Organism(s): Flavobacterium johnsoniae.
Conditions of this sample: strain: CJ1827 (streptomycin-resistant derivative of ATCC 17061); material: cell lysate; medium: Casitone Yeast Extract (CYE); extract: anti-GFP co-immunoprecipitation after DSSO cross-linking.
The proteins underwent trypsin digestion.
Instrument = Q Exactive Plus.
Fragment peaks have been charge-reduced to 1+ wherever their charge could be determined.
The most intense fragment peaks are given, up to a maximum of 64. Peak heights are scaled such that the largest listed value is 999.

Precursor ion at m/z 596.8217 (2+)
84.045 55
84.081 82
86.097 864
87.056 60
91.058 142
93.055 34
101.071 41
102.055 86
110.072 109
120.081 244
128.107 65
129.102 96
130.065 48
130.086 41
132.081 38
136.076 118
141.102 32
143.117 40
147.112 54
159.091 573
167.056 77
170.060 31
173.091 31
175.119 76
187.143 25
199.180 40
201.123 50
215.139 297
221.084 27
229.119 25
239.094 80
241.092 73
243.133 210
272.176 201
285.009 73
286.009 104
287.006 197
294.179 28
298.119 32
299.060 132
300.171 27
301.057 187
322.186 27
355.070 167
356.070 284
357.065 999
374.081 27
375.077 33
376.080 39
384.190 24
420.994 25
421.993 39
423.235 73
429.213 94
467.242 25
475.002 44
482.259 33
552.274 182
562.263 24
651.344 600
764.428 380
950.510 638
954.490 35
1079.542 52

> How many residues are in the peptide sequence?
Its length is 9 residues.

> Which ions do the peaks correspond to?
84.045 is imm. E-18; 86.097 is imm. L/I; 102.055 is imm. E; 120.081 is imm. F; 159.091 is imm. W; 175.119 is y1; 201.123 is int. VE-28; 215.139 is a2; 229.119 is int. VE; 243.133 is b2; 272.176 is int. WI-28; 300.171 is int. WI; 322.186 is y2; 423.235 is y3; 429.213 is b3; 467.242 is y7-17^2; 552.274 is y4; 651.344 is y5; 764.428 is y6; 950.510 is y7; 1079.542 is y8

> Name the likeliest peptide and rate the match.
{"LEWIVETFR": 0.99}

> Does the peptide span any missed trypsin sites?
None present.

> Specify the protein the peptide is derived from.
Alpha-2-macroglobulin family protein (SAMN05444388_103406, A0A1M5LCA2), residues 1062 to 1070.

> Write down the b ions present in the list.
b2 and b3.

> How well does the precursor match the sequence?
Error in ppm: 0.0 (calculated m/z 596.8217).